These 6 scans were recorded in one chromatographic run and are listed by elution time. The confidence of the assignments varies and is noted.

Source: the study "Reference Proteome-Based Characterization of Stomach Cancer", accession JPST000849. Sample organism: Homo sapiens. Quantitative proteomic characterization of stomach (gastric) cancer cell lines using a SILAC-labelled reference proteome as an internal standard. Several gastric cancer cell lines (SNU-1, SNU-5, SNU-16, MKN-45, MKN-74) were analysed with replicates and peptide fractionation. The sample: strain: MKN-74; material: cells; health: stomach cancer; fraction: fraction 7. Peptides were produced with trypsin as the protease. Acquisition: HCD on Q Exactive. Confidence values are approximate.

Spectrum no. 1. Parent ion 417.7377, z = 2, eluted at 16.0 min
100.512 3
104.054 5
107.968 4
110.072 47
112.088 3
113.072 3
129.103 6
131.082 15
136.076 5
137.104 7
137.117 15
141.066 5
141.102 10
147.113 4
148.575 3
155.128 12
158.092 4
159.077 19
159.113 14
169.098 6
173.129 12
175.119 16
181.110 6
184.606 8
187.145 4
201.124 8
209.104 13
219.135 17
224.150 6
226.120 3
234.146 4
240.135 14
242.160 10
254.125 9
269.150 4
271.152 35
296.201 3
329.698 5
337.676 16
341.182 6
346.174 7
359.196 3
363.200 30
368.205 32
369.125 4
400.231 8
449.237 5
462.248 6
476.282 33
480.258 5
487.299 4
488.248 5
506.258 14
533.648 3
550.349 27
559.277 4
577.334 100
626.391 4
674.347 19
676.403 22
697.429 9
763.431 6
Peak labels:
mz,ion
175.119,y1
363.200,y3
476.282,y4
577.334,y5
676.403,y6
763.431,y7
159.077,b2
359.196,b4
158.092,y1-NH3
346.174,y3-NH3
329.698,y6-H2O^2
141.066,b2-H2O
240.135,b3-H2O
341.182,b4-H2O
131.082,a2
112.088,imm(R-NH3)
Peptide call: ASVTITSR (confidence 0.99)
Elemental formula: C34H63N11O13
Calculated monoisotopic mass: 833.4607 Da
Precursor error: +0.2 ppm
Matched intensity: 39%
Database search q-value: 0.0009
Measured neutral mass: 833.461 Da
Likely also present: NRPPLPAGTNSK/3 at m/z 417.90, with y1 147.113, y2 234.146, b2 271.152, b3 368.205, y4 449.237, y5 506.258, y7 674.347

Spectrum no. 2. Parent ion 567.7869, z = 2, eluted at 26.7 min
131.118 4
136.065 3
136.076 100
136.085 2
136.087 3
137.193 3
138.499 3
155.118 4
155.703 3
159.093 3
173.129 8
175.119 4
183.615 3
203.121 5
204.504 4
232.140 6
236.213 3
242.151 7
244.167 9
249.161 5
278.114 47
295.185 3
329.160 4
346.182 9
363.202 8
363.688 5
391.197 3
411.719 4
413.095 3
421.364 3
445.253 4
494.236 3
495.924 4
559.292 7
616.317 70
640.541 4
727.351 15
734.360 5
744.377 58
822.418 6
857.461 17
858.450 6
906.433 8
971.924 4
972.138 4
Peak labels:
mz,ion
175.119,y1
232.140,y2
346.182,y3
445.253,y4
559.292,y5
616.317,y6
744.377,y7
857.461,y8
278.114,b3
391.197,b4
329.160,y3-NH3
727.351,y7-NH3
363.202,a4
242.151,internal LQ
136.076,imm(Y)
Peptide call: GGYLQGNVNGR (confidence 0.99)
Elemental formula: C47H75N17O16
Calculated monoisotopic mass: 1133.5578 Da
Precursor error: +1.3 ppm
Matched intensity: 74%
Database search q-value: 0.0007
Measured neutral mass: 1133.559 Da

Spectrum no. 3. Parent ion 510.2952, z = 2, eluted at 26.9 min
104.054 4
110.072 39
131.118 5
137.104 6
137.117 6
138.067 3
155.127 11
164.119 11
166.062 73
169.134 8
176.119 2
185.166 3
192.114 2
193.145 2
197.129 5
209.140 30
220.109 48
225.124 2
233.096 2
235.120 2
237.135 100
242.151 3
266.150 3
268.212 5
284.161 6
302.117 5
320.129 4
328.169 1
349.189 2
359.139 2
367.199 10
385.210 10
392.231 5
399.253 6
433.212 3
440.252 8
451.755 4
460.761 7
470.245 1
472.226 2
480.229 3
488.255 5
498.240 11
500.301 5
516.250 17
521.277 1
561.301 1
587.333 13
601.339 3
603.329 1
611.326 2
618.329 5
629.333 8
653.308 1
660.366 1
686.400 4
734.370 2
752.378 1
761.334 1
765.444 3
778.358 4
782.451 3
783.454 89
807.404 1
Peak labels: none
Peptide call: unassigned
Measured neutral mass: 1018.576 Da

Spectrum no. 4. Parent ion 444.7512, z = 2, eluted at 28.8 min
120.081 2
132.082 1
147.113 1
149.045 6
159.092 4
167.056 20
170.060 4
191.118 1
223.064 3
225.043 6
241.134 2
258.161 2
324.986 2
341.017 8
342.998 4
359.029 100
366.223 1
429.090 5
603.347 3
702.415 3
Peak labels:
mz,ion
147.113,y1
603.347,y5
702.415,y6
258.161,a2
159.092,imm(W)
Peptide call: WVNQTLK (confidence 0.90)
Elemental formula: C41H65N11O11
Calculated monoisotopic mass: 887.4865 Da
Precursor error: +1.5 ppm
Matched intensity: 7%
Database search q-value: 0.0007
Measured neutral mass: 887.488 Da

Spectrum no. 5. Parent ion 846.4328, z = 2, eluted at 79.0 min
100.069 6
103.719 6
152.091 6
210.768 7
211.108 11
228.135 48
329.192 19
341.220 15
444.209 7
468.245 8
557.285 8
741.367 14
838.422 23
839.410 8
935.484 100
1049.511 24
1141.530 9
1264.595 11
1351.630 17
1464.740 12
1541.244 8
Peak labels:
mz,ion
329.192,y3
557.285,y5
741.367,y7
838.422,y8
935.484,y9
468.245,y9^2
1049.511,y10
1264.595,y12
1351.630,y13
1464.740,y14
228.135,b2
341.220,b3
211.108,b2-NH3
Peptide call: VQISSQNPPPSPMPGR (confidence 0.99)
Elemental formula: C72H118N22O23S
Calculated monoisotopic mass: 1690.8461 Da
Precursor error: +2.9 ppm
Matched intensity: 85%
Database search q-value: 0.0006
Measured neutral mass: 1690.851 Da

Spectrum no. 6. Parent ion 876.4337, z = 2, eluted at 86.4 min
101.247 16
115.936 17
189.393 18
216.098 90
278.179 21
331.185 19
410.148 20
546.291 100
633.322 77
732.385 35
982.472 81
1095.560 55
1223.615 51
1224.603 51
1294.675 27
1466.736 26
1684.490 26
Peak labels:
mz,ion
546.291,y5
633.322,y6
732.385,y7
982.472,y9
1095.560,y10
1223.615,y12
1294.675,y13
216.098,b2
Peptide call: SQANGAGALSYVSPNTSK (confidence 0.90)
Elemental formula: C73H118N22O28
Calculated monoisotopic mass: 1750.8486 Da
Precursor error: +2.4 ppm
Matched intensity: 71%
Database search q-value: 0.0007
Measured neutral mass: 1750.853 Da